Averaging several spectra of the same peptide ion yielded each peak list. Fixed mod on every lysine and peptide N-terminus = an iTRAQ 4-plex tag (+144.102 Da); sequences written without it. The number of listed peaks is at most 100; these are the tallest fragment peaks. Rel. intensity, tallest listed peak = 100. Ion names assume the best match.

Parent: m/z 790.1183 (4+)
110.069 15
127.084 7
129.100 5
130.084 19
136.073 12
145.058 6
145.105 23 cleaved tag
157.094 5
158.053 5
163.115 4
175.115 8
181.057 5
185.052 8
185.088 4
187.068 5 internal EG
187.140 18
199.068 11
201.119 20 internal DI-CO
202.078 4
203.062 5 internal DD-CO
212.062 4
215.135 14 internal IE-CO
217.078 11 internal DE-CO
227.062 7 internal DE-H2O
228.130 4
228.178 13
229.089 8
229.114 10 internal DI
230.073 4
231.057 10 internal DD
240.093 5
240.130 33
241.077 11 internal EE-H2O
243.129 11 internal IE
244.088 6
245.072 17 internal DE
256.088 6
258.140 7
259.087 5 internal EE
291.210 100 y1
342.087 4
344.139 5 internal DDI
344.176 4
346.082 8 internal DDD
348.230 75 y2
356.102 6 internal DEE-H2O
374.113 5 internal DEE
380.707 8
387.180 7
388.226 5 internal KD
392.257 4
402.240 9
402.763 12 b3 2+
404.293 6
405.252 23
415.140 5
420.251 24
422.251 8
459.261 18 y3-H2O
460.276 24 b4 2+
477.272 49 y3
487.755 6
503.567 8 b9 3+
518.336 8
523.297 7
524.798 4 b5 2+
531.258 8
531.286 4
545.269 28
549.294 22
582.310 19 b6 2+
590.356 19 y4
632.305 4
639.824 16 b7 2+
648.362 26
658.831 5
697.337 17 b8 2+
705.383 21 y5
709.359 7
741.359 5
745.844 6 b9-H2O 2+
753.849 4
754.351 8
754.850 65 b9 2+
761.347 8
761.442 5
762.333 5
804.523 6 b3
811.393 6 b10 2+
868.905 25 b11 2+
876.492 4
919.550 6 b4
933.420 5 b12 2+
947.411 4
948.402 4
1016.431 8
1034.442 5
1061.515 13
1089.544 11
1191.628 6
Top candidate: KKDDEDDDDIDEEDDDLDIEGK (high, 99%)
Modified residues: only the fixed ones | Calculated monoisotopic mass: 3156.4441 Da | Backbone bonds with an ion: 15 of 21 | Stretches of unproven order: K1-D3, E13-L17

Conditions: Species: Plasmodium falciparum. How were the ions fragmented? By HCD.